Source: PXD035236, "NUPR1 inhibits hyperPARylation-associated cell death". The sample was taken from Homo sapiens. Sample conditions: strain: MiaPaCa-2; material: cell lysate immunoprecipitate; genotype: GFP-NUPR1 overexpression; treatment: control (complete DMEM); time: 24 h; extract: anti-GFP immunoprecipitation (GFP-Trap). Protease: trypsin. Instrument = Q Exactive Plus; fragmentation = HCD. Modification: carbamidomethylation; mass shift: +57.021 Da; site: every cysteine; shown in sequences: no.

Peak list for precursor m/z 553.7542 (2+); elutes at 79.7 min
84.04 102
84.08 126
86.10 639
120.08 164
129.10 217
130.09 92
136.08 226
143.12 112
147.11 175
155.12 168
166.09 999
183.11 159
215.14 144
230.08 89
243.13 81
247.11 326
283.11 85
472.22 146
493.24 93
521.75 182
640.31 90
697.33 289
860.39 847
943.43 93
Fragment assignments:
- 147.11: y1 +K
- 493.24: y4 +CSV
- 640.31: y5 +F
- 697.33: y6 +G
- 860.39: y7 +Y
- 247.11: b2 +VM[Oxidation]
- 129.10: y1-H2O
- 130.09: y1-NH3
- 943.43: y8-CH4SO
- 183.11: b2-CH4SO
- 521.75: parent-CH4SO(2+)
- 84.08: immonium K-NH3
- 120.08: immonium F
- 136.08: immonium Y
Top hit: VM[Oxidation]YGFCSVK
Match probability: 99%
Next best: none
Chemical formula: C49H75N11O14S2
Share of listed intensity explained: 55%
Bond coverage: 5 of 8
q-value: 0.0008
Organism: Homo sapiens
Observed mass: 1105.494 Da